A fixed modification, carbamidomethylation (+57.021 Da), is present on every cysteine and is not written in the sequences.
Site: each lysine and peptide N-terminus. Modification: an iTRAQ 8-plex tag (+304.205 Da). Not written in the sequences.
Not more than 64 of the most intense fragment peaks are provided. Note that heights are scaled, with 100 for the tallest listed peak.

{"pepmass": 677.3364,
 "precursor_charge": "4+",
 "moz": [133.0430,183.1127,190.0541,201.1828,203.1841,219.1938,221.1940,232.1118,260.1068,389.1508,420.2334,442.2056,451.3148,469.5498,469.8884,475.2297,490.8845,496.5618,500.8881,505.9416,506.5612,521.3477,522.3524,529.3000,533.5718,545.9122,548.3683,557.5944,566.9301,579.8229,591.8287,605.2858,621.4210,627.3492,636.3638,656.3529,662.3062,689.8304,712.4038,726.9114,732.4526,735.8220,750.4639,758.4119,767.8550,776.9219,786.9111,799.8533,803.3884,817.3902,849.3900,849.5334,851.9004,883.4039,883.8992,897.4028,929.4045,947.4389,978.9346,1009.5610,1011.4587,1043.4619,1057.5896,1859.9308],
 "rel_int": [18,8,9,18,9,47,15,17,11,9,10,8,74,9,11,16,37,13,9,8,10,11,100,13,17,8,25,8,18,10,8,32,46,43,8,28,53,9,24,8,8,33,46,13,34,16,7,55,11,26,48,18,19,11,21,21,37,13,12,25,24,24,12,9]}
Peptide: DM[+15.9949]M[+15.9949]GRGPQNM[+15.9949]QVCVEVAK (80%); DM[+15.9949]MGRGP[+15.9949]QNM[+15.9949]QVCVEVAK (10%); DMM[+15.9949]GRGP[+15.9949]QNM[+15.9949]QVCVEVAK (10%)
These differ only in where the modification sits.
Observed mass: 2705.316 Da
Fragment annotation for the leading candidate: 451.31 y1, 522.35 y2, 621.42 y3, 750.46 y4, 849.53 y5, 1009.56 y6, 420.23 b1, 605.29 b8^2+, 662.31 b9^2+, 735.82 b10^2+, 799.85 b11^2+, 849.39 b12^2+, 929.40 b13^2+, 978.93 b14^2+, 1043.46 b15^2+, 732.45 y4-H2O, 232.11 internal VC-CO, 260.11 internal VC, 389.15 internal CVE, 133.04 immonium C(cam)

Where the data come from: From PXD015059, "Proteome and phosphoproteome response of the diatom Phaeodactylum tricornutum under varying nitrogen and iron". Organism: Phaeodactylum tricornutum. Sample conditions: material: cells; fraction: fraction 1. Instrument used: LTQ Orbitrap Velos.